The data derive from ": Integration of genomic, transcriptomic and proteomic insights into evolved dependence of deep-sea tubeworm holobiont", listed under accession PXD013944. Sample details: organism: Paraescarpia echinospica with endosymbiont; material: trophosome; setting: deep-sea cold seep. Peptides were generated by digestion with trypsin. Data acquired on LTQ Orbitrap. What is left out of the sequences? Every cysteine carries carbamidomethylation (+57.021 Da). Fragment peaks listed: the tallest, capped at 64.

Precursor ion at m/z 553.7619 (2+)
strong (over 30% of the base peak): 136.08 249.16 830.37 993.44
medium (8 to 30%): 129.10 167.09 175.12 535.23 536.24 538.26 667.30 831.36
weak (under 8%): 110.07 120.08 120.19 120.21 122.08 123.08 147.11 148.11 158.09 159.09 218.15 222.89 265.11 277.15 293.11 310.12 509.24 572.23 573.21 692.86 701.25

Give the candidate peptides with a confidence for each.
IYYEYAER (99%)

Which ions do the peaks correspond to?
136.08: imm. Y | 158.09: y1-NH3 | 175.12: y1 | 249.16: a2 | 277.15: b2 | 293.11: int YE | 538.26: y4 | 667.30: y5 | 830.37: y6 | 993.44: y7

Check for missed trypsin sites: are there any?
Missed sites: 0.

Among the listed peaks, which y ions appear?
y1, y4, y5, y6 and y7.

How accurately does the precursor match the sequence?
The error is +1.1 ppm relative to the theoretical m/z of 553.7613.